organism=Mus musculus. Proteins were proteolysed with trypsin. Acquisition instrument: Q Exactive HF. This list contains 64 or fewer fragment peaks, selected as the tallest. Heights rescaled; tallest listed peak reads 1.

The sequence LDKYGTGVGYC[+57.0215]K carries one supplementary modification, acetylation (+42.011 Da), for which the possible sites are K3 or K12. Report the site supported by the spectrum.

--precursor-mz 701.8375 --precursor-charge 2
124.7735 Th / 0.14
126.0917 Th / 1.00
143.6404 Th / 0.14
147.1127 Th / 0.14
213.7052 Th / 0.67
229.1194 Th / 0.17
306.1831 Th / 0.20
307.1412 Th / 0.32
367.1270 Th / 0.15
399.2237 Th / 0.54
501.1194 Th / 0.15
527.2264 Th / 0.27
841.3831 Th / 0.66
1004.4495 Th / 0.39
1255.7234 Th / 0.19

There is a fit between b3 at 399.2237, y8 at 841.3831 and y9 at 1004.4495 and K3, and none between b3 at 399.2237, y8 at 841.3831 and y9 at 1004.4495 and K12. site: K3 | peptide: LDK[+42.0106]YGTGVGYC[+57.0215]K.

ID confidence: 0.98
Annotation: y1 = 147.1127, y2 = 307.1412, y4 = 527.2264, y8 = 841.3831, y9 = 1004.4495, b2 = 229.1194, b3 = 399.2237, immonium K(ac)-NH3 = 126.0917